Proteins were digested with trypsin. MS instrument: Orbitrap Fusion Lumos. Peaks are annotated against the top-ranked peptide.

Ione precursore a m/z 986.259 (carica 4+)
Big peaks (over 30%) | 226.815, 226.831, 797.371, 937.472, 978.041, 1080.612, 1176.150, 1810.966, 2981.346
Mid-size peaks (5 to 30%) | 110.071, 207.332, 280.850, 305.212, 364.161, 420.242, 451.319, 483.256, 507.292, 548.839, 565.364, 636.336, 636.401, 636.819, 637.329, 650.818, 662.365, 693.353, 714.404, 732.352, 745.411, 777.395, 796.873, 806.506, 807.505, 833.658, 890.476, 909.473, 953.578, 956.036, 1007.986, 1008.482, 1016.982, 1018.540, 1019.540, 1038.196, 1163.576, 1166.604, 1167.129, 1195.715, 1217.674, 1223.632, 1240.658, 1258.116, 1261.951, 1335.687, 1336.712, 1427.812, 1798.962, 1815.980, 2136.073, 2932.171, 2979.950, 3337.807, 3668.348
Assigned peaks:
* 1080.612 = y(10)
* 1217.674 = y(11)
* 1427.812 = y(13)
* 714.404 = y(13)++
* 507.292 = b(2)
* 636.336 = b(3)
* 693.353 = b(4)
* 937.472 = b(6)
* 1163.576 = b(8)
* 650.818 = b(9)++
* 732.352 = b(10)++
* 796.873 = b(11)++
* 1016.982 = b(15)++
* 1258.116 = b(20)++
* 1223.632 = b(31)+++
* 1167.129 = y(22)-NH3++
* 1007.986 = b(15)-H2O++
* 364.161 = PEH internal
* 483.256 = PLGTN internal
* 110.071 = immonium H
* 305.212 = cleaved tag
* 797.371 = b(11)++ isotope
* 1008.482 = b(15)-H2O++ isotope
Sequence: (tmtpro)-MAEGPFPEHYEPIETPLGTNPLHPNVVSNPVVR, probability 0.90
Modifications: a TMTpro tag on the N-terminus
Molecular formula: C172[13C]7H274N44[15N]2O52S
Theoretical neutral mass: 3941.0106 Da
Cleavages seen: 13 of 32
Neutral mass: 3941.007 Da
Order not shown by the fragments: M1-A2, P5-F6, P7-E8, P12-T15, P16-N20, P21-L22, P24-V31, V32-R33
Probable co-eluting peptide: (tmtpro)-DLEDLQFGIANK(tmtpro) (2+, m/z 986.06): y(1) 451.319, y(2) 565.364, y(3) 636.401, b(3) 662.365, b(4) 777.395, y(5) 806.506, b(5) 890.476, y(6) 953.578, b(6) 1018.540